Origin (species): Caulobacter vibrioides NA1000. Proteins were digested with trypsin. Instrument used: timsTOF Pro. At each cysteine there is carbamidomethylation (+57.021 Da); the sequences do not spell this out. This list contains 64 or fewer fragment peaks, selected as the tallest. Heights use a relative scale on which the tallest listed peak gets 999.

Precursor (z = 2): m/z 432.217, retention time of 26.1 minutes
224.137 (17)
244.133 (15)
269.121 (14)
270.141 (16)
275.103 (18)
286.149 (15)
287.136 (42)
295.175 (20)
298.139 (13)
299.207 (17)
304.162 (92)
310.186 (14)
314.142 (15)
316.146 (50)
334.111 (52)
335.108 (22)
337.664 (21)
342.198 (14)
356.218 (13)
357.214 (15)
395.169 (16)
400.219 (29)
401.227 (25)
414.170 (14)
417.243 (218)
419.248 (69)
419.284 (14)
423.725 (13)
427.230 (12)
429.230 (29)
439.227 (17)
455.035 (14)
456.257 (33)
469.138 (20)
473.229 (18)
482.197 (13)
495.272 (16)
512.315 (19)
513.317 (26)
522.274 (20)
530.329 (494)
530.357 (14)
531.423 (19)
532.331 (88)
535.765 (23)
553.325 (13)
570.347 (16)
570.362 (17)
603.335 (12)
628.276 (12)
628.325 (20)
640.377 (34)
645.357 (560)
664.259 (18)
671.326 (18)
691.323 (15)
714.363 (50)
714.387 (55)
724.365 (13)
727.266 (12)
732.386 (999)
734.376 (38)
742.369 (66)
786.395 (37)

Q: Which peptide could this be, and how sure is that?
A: {"MSDILER": "99%"}

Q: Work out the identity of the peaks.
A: {"y2": 304.16, "y3": 417.24, "y4": 530.33, "y5": 645.36, "y6": 732.39, "b3": 334.11, "y2-H2O": 286.15, "y2-NH3": 287.14, "y3-NH3": 400.22, "y4-H2O": 512.32, "y5-NH3": 628.33, "y6-H2O": 714.39, "internal-ILE": 356.22}